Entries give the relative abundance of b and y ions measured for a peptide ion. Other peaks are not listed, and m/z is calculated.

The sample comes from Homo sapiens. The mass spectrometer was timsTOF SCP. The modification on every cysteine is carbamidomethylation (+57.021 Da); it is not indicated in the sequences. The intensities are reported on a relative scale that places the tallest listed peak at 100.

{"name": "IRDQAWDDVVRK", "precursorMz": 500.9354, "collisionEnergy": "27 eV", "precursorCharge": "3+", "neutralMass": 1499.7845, "data": [[251.179, 45, "y4++"], [270.192, 29, "b2"], [308.692, 40, "y5++"], [366.206, 47, "y6++"], [385.219, 42, "b3"], [402.282, 30, "y3"], [459.246, 24, "y7++"], [500.728, 47, "b8++"], [501.351, 25, "y4"], [513.278, 31, "b4"], [584.315, 100, "b5"], [616.378, 63, "y5"], [694.357, 32, "y11++"], [731.405, 54, "y6"], [770.394, 40, "b6"], [885.421, 35, "b7"], [917.484, 31, "y7"], [1000.448, 30, "b8"]]}

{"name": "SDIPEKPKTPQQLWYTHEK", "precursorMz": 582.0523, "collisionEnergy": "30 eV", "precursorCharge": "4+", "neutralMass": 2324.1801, "data": [[316.150, 72, "b3"], [413.203, 48, "b4"], [413.214, 100, "y3"], [665.333, 64, "y10++"], [677.325, 61, "y5"], [779.904, 43, "y12++"], [863.405, 39, "y6"], [892.478, 66, "y14++"], [976.489, 42, "y7"]]}

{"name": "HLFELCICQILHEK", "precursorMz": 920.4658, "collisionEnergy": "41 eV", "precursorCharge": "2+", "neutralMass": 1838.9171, "data": [[413.214, 63, "y3"], [526.298, 92, "y4"], [639.382, 57, "y5"], [767.441, 46, "y6"], [913.460, 100, "b7"], [1073.491, 62, "b8"], [1201.549, 67, "b9"], [1314.633, 90, "b10"]]}

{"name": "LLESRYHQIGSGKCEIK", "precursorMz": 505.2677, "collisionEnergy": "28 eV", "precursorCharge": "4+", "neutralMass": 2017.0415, "data": [[260.197, 43, "y2"], [389.239, 50, "y3"], [496.266, 81, "y9++"], [514.270, 60, "b8++"], [549.270, 52, "y4"], [560.295, 100, "y10++"], [628.824, 82, "y11++"], [671.349, 40, "b12++"], [710.356, 42, "y12++"], [734.387, 44, "y6"], [735.397, 75, "b13++"], [762.414, 60, "b6"], [788.407, 90, "y13++"], [821.419, 59, "y7"], [831.923, 75, "y14++"], [878.440, 70, "y8"], [896.444, 65, "y15++"], [991.524, 41, "y9"]]}

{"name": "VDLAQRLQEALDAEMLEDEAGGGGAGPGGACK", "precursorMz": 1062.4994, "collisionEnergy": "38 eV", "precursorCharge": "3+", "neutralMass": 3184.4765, "data": [[527.282, 87, "b5"], [527.288, 56, "b9++"], [562.807, 83, "b10++"], [589.276, 58, "y6"], [646.298, 100, "y7"], [712.381, 13, "b13++"], [717.335, 36, "y8"], [796.468, 65, "b7"], [831.378, 44, "y10"], [888.399, 22, "y11"], [898.964, 35, "b16++"], [945.421, 58, "y12"], [963.485, 55, "b17++"], [1066.965, 40, "y23++"], [1121.039, 18, "b20++"], [1235.082, 60, "b24++"], [1270.600, 57, "b25++"], [1389.570, 6, "y16"], [1423.754, 13, "b13"]]}

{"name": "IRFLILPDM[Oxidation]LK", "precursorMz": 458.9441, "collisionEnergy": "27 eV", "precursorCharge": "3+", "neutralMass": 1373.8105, "data": [[407.232, 36, "y3"], [417.261, 62, "b3"], [530.345, 86, "b4"], [619.312, 100, "y5"], [643.429, 80, "b5"], [732.396, 62, "y6"], [756.513, 18, "b6"], [845.480, 26, "y7"]]}

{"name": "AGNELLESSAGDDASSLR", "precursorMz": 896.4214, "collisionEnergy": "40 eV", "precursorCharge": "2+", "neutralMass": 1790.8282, "data": [[372.151, 37, "b4"], [375.235, 38, "y3"], [485.235, 63, "b5"], [533.304, 47, "y5"], [598.320, 100, "b6"], [648.331, 22, "y6"], [727.362, 42, "b7"], [814.394, 21, "b8"], [820.380, 25, "y8"], [891.417, 29, "y9"], [901.426, 6, "b9"], [972.463, 43, "b10"], [978.449, 26, "y10"], [1065.481, 51, "y11"], [1194.523, 27, "y12"], [1307.607, 31, "y13"]]}